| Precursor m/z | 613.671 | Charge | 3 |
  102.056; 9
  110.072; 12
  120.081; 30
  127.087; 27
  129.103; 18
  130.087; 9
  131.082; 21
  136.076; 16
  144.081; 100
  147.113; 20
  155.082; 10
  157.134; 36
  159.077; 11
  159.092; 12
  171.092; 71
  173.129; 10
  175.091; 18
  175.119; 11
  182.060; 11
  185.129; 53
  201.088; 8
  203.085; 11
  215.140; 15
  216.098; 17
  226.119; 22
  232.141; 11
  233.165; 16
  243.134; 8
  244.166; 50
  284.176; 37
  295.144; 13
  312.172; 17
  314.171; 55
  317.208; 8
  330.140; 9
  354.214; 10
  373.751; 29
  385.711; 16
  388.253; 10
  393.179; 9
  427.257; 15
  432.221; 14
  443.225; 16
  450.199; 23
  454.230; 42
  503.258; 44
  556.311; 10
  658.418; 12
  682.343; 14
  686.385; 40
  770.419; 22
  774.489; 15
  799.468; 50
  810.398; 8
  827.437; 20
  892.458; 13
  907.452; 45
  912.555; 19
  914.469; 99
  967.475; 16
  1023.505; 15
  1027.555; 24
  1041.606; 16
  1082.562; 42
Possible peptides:
- SAPQKPPLLPQASFTEK, strong
Modifications: none
Calculated mass: 1837.9938 Da
Share of listed intensity explained: 15%
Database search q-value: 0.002
Observed mass: 1837.991 Da
Termini: one end was not made by the enzyme
Residues whose order the peaks leave open: S1-A2, P3-L9, A12-E16
Marked peaks: immonium E = 102.056; immonium F = 120.081; y1-H2O = 129.103; y1-NH3 = 130.087; a2 = 131.082; y1 = 147.113; b2 = 159.077; y8^2+ = 454.230; y6 = 682.343; y7 = 810.398; y8 = 907.452

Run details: The sample: organism: Gallus gallus; fraction: high-pH fraction 7. Proteolysis was carried out with trypsin. Instrument: Q Exactive (fragmentation by HCD).